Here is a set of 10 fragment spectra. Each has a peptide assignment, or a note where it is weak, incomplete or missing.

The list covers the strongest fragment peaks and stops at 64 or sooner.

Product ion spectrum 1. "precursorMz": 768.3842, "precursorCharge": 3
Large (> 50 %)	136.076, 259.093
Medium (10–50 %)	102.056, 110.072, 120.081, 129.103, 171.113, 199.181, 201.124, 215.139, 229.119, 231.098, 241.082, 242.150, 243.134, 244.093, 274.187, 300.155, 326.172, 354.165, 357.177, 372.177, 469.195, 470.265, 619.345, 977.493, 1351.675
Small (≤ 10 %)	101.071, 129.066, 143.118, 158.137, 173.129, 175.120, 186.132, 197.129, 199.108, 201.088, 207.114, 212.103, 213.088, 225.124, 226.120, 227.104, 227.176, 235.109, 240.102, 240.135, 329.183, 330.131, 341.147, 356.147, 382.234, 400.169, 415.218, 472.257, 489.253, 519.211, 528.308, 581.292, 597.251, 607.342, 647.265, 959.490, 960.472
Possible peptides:
  NPFLMETQSLYPEEYQIAK picked at isotope +2 (0.60)
  QITHGNFINFLESENREVR (0.05)
Another sequence also explains some of the peaks.
Annotated peaks, assuming the first: immonium Q 101.07, immonium E 102.06, immonium F 120.08, y1-H2O 129.10, immonium Y 136.08, y2-NH3 201.12, b2 212.10, b4 472.26, y8^2 489.25, y8-H2O 959.49, y8-NH3 960.47, y8 977.49

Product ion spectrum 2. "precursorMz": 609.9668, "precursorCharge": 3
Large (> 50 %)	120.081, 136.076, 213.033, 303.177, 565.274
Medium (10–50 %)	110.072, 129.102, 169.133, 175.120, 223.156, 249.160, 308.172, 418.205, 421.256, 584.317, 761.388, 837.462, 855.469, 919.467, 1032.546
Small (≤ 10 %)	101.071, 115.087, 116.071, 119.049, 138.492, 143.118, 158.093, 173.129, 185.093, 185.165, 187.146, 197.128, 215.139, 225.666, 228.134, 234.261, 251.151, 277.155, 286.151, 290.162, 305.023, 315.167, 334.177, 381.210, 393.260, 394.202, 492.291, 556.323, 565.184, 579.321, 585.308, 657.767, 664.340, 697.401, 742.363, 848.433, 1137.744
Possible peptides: no reliable match

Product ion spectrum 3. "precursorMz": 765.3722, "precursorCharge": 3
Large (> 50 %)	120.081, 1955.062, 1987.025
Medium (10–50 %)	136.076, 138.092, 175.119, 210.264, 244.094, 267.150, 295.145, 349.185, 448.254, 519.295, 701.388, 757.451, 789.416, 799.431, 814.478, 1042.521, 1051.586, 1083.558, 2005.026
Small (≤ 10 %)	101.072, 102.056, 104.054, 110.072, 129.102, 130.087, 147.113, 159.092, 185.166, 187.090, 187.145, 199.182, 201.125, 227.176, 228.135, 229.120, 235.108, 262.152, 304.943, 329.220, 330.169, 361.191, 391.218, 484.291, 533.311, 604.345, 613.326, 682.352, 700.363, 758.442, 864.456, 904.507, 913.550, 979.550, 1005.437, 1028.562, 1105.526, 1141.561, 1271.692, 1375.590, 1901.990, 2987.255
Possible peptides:
  RNAMGASN[Deamidated]AMIAADMALAGITSR (0.25)
  RN[Deamidated]AMGASNAMIAADMALAGITSR (0.25)
The fragments leave the site open.
Annotated peaks, assuming the first: immonium M 104.05, y1 175.12, y2 262.15, y5 533.31, y6 604.35, b10 1005.44, y13-H2O 1271.69, b14 1375.59

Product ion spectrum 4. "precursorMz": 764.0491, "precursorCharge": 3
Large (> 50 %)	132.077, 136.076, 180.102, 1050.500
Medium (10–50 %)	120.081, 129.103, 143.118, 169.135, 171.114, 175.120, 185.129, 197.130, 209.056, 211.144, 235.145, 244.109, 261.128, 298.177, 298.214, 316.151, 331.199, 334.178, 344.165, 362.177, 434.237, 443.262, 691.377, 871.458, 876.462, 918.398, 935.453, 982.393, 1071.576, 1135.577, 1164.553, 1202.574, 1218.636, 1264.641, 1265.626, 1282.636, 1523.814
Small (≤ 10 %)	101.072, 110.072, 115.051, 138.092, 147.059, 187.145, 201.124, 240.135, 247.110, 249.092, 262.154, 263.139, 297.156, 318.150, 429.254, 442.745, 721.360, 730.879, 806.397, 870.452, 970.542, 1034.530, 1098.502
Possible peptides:
  GIYVAVNDQKPFE[Methyl]ENEPAQK (0.10)
  GIYVAVNDQKPFEENE[Methyl]PAQK (0.10)
  GIYVAVNDQKPFEE[Methyl]NEPAQK (0.10)
The fragments leave the site open.
Annotated peaks, assuming the first: immonium Q 101.07, immonium F 120.08, y1-H2O 129.10, immonium Y 136.08, a2 143.12, b2 171.11, b3 334.18, y4 443.26, y12-NH3^2 721.36, y10 1202.57

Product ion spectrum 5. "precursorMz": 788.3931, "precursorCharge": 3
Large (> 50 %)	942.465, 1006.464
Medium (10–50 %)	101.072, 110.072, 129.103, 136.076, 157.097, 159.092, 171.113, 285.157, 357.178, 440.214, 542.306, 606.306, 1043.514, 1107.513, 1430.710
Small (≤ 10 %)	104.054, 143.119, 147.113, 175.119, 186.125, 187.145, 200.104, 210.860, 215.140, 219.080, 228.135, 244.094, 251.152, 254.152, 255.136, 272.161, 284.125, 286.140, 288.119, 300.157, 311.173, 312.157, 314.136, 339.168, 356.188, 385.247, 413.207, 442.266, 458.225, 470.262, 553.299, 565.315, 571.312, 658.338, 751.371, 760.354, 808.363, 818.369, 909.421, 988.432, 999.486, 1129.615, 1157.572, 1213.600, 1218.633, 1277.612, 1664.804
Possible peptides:
  GVQAETIYAN[Deamidated]GEPAHEILNHAK (0.90)
Annotated peaks: immonium Q 101.07, immonium H 110.07, a2 129.10, immonium Y 136.08, y1 147.11, b2 157.10, internal AN[Deamidated]G 244.09, internal GEP 284.13, b3 285.16, b4-NH3 339.17, b4 356.19, internal EILN 470.26, y10^2 565.32, y12^2 658.34, y14^2 751.37, y10 1129.62, y13 1430.71, y15 1664.80

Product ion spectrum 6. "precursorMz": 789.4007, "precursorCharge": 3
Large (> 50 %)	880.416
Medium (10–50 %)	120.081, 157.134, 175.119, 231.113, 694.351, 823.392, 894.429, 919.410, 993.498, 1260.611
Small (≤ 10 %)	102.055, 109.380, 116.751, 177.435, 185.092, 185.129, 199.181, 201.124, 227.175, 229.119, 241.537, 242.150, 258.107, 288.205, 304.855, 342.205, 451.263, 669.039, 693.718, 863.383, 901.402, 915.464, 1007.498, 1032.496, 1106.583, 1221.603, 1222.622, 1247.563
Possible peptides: unknown

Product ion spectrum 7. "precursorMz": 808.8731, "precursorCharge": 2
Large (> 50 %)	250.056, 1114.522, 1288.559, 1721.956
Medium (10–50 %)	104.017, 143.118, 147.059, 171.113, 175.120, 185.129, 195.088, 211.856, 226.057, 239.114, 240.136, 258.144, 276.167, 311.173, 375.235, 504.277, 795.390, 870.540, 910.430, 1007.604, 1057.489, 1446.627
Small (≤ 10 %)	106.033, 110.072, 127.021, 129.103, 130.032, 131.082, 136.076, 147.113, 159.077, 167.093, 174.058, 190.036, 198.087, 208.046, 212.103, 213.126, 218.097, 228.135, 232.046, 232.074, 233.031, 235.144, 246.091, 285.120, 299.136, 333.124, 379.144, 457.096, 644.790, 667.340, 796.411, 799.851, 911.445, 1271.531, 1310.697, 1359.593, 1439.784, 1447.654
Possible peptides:
  VASAC[+71.0371]GFDQYEVTR (0.90)
Annotated peaks: internal AS-CO 131.08, immonium Y 136.08, a2 143.12, internal AS 159.08, b2 171.11, y1 175.12, internal AC[+71.0371]-CO 218.10, internal C[+71.0371]G 232.07, b3-H2O 240.14, internal AC[+71.0371] 246.09, b3 258.14, y2 276.17, b4-H2O 311.17, internal SAC[+71.0371] 333.12, y3 375.24, internal C[+71.0371]GF 379.14, y4 504.28, y10^2 644.79, y5 667.34, y6 795.39, y7 910.43, y8 1057.49, y9 1114.52, y10-NH3 1271.53, y10 1288.56, y11 1359.59, y12 1446.63

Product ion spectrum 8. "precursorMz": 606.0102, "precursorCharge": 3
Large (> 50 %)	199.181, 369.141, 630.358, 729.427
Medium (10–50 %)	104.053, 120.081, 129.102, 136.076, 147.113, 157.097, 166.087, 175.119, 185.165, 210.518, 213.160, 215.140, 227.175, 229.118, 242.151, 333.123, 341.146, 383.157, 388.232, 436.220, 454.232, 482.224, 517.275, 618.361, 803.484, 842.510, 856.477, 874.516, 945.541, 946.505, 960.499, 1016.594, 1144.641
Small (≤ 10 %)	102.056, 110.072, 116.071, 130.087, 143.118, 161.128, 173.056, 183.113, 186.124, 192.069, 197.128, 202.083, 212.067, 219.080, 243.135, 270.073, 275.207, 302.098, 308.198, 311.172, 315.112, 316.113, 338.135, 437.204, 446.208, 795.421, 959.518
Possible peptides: not identified

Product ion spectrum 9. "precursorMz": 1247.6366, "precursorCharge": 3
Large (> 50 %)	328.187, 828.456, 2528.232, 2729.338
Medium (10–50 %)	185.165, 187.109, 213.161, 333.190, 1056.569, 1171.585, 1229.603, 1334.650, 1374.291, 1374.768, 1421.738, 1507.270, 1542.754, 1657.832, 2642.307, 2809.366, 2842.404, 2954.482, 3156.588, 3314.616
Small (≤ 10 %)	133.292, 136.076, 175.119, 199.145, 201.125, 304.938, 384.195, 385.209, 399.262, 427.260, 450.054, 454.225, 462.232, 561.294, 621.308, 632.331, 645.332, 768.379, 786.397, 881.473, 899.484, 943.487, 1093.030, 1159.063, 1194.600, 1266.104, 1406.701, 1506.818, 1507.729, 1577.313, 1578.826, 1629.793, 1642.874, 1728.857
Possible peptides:
  VIDVGTGSGILSIAAAMLEAE[Methyl]SVHAYDLDPVAVESAR (0.45)
  VIDVGTGSGILSIAAAMLE[Methyl]AESVHAYDLDPVAVESAR (0.40)
The fragments leave the site open.
Annotated peaks, assuming the first: immonium Y 136.08, y1 175.12, a2 185.17, internal SV 187.11, internal LS 201.13, b2 213.16, b3 328.19, y3 333.19, internal IDVG 385.21, a4 399.26, b4 427.26, y4 462.23, y5 561.29, y6 632.33, b9-H2O 768.38, b9 786.40, y8 828.46, b10-H2O 881.47, b10 899.48, y9 943.49, y10 1056.57, y20^2 1093.03, y11 1171.59, y23^2 1229.60, y12 1334.65, y27^2 1421.74, y14 1542.75, y33^2 1657.83, y16 1728.86, y25 2642.31, y26 2729.34, y27 2842.40, y31 3156.59, y33 3314.62

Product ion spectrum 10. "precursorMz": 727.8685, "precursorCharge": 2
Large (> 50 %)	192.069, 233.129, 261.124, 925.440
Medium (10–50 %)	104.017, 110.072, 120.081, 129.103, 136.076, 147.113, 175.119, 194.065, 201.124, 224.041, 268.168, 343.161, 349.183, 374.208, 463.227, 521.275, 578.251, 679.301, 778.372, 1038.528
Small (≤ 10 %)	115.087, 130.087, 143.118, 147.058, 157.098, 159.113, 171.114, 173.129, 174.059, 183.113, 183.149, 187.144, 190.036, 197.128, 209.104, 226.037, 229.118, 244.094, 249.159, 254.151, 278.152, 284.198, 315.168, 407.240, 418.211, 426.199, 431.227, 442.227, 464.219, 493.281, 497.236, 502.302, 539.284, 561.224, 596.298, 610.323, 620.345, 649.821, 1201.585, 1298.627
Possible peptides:
  GVPYLFVTN[Deamidated]NSSR (0.75)
  GVPYLFVTNN[Deamidated]SSR (0.20)
The fragments leave the site open.
Annotated peaks, assuming the first: immonium F 120.08, a2 129.10, immonium Y 136.08, b2 157.10, internal VT-CO 173.13, y1 175.12, internal VT-H2O 183.11, internal VP 197.13, internal VT 201.12, internal PY-CO 233.13, b3 254.15, internal PY 261.12, y3 349.18, internal PYL 374.21, y4 463.23, internal PYLF 521.28, y5-NH3 561.22, y5 578.25, internal PYLFV 620.35, y11^2 649.82, y6 679.30, y7 778.37, y8 925.44, y9 1038.53, y10 1201.59, y11 1298.63

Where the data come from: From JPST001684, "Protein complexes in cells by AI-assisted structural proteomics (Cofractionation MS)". The analysed material came from Bacillus subtilis subsp. subtilis str. 168. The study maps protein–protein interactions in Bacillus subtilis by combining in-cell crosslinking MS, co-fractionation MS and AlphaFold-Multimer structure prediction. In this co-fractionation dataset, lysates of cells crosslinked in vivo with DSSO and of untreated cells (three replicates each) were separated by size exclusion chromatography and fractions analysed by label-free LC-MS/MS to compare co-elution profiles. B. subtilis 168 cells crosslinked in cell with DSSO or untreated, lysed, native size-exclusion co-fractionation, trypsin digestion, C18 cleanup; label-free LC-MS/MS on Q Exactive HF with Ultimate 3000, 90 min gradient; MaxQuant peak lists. Proteolysis was carried out with trypsin.